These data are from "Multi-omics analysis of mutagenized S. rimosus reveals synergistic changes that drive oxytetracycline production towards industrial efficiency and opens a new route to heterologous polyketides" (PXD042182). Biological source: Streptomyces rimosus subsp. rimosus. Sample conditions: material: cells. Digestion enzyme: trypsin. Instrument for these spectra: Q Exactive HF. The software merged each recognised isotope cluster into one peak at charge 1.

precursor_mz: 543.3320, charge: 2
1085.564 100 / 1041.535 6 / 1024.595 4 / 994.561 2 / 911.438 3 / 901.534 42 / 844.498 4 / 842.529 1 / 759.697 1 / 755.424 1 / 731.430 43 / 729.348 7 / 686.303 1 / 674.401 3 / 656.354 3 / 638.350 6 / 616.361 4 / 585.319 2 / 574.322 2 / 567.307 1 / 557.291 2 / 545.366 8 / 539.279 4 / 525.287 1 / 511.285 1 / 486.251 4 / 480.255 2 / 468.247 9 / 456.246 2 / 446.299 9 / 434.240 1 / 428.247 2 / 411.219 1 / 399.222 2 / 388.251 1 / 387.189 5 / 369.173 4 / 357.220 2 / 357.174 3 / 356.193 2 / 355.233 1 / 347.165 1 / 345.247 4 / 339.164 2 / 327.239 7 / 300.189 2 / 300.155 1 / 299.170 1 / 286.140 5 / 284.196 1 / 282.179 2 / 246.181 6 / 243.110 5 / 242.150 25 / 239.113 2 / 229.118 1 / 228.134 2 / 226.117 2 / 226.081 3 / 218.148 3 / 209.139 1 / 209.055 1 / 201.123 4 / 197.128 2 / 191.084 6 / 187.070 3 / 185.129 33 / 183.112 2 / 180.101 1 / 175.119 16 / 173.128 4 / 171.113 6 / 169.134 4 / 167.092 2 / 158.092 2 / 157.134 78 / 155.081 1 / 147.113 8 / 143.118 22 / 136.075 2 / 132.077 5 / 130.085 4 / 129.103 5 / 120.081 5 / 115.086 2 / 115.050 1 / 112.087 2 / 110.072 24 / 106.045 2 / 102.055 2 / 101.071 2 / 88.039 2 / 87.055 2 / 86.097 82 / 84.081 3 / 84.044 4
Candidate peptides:
1. ALGIGEVTVVK (high)
Chemical formula: C49H88N12O15
Monoisotopic mass: 1084.6492 Da
Precursor error: +0.2 ppm
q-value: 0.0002
From protein: Peptidase M16 inactive domain protein (SRIMR7_10005, A0ABY3YWU7)
Position in protein: 452-462
Protein's organism: Streptomyces rimosus
Order taken from the database: A1-L2
Fragment matches: 86.10 -> imm L/I, 157.13 -> a2, 731.43 -> y7, 901.53 -> y9, 185.13 -> b2, 242.15 -> b3, 143.12 -> internal-LG-CO, 446.30 -> y4, 147.11 -> y1, 545.37 -> y5, 327.24 -> y3-H2O, 246.18 -> y2, 171.11 -> internal-LG, 387.19 -> internal-GEVT, 286.14 -> internal-GEV, 129.10 -> y1-H2O, 345.25 -> y3, 84.04 -> imm E-H2O, 201.12 -> internal-VT, 173.13 -> internal-VT-CO, 130.09 -> y1-NH3, 84.08 -> imm K-NH3, 187.07 -> internal-GE, 357.17 -> internal-GIGE, 674.40 -> y6, 102.06 -> imm E, 228.13 -> internal-GIG, 399.22 -> internal-IGEV, 183.11 -> internal-VT-H2O, 284.20 -> internal-LGI, 355.23 -> b4, 229.12 -> internal-EV, 300.16 -> internal-IGE